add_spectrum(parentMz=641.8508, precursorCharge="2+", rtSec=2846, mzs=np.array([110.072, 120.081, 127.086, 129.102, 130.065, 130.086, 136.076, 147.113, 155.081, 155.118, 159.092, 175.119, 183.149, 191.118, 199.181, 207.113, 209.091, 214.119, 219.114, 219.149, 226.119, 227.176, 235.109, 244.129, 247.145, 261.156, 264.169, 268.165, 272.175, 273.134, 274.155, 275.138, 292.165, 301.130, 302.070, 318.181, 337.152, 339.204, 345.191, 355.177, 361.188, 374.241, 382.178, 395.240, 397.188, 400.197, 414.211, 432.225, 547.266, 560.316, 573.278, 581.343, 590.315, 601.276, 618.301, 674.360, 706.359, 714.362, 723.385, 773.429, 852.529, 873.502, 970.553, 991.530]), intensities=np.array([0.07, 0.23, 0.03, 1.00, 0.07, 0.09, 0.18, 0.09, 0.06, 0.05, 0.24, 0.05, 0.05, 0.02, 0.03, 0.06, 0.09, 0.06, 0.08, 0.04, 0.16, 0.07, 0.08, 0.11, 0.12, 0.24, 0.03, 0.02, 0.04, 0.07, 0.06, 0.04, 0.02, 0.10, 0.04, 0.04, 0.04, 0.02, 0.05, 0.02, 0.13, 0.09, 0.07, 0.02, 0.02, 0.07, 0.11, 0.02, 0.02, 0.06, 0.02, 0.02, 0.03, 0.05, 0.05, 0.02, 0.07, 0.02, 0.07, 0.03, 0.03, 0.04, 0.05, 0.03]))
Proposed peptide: KYAFVNWINK - 99%
Modifications: none | Formula: C63H91N15O14 | Precursor error: +0.0 ppm | Share of listed intensity explained: 63% | Cleavages seen: 7 of 9 | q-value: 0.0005 | Observed mass: 1281.687 Da | Stretches of unproven order: K1-Y2, A3-F4
Assigned peaks: 129.102 y1-H2O, 261.156 y2, 159.092 imm W, 120.081 imm F, 136.076 imm Y, 361.188 FVN internal, 244.129 y2-NH3, 414.211 NWI internal, 147.113 y1, 130.086 y1-NH3, 374.241 y3, 400.197 VNW internal, 723.385 b6, 706.359 b6-NH3, 382.178 YAF internal, 560.316 y4, 274.155 b2-H2O, 345.191 b3-H2O, 318.181 AFV internal, 275.138 b2-NH3, 264.169 a2, 991.530 y8, 773.429 y6, 432.225 AFVN internal, 674.360 y5, 547.266 FVNW internal, 292.165 b2

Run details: Sampled organism(s): Mus musculus. The peptides come from proteins digested with trypsin. Instrument = Q Exactive HF.